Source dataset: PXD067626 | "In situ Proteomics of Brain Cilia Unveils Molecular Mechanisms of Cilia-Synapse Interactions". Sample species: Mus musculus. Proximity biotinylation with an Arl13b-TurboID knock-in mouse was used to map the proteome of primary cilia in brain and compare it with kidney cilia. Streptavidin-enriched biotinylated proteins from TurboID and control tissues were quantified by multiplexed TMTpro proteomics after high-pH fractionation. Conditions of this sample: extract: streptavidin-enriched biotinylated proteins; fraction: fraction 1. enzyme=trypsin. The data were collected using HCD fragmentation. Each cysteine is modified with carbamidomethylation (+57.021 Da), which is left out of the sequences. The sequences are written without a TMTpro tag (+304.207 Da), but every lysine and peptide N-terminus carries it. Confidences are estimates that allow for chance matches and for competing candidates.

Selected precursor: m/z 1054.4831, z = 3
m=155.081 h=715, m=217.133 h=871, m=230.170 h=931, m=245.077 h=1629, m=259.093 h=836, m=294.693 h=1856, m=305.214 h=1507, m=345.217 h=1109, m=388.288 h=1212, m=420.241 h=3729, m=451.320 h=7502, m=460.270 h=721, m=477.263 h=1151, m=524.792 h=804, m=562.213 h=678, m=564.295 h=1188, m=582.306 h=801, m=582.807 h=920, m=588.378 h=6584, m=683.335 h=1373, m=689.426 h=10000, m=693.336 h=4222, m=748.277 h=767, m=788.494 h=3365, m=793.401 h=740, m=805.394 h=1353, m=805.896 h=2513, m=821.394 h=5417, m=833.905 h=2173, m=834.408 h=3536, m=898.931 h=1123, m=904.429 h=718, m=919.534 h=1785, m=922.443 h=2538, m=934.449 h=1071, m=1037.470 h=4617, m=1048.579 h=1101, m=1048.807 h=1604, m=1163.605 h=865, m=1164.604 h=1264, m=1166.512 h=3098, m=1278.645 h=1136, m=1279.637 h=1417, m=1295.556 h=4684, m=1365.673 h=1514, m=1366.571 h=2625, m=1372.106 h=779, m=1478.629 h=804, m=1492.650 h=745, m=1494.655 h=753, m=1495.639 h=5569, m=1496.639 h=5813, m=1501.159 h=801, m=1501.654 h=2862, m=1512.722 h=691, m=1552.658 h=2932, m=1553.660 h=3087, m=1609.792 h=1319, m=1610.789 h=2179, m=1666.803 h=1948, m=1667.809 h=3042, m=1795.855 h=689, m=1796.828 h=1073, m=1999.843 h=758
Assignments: 689.426 (y3), 451.320 (y1), 588.378 (y2), 1496.639 (b11 isotope), 1495.639 (b11), 821.394 (b5), 1295.556 (b9), 1037.470 (b7), 693.336 (b4), 420.241 (b1), 834.408 (y12++ isotope), 788.494 (y4), 1166.512 (b8), 1553.660 (b12 isotope), 1667.809 (y12 isotope), 1552.658 (b12), 922.443 (b6), 805.896 (y11++ isotope), 1610.789 (y11 isotope), 833.905 (y12++), 1666.803 (y12), 294.693 (y2++), 919.534 (y5), 245.077 (internal DE), 1048.807 (parent-NH3+++), 1365.673 (y9), 305.214 (whole tag), 683.335 (y9++), 805.394 (y11++), 1609.792 (y11), 564.295 (b3), 477.263 (b2), 345.217 (y3++), 1048.579 (y6), 582.807 (y7++ isotope), 1163.605 (y7), 259.093 (internal EE), 524.792 (y6++), 582.306 (y7++), 793.401 (a5), 460.270 (y5++), 904.429 (b6-H2O), 155.081 (internal GP), 1512.722 (y10), 1795.855 (y13), 562.213 (internal PFSDD)
Potential peptides:
1) DGSEQTDEEAEGPFSDDEMVTHK	0.99
Modified residues: only the fixed ones | Mass error: -0.0 ppm | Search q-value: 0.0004 | Taxon: Mus musculus | Observed mass: 3160.427 Da | Order not shown by the fragments: S15-D16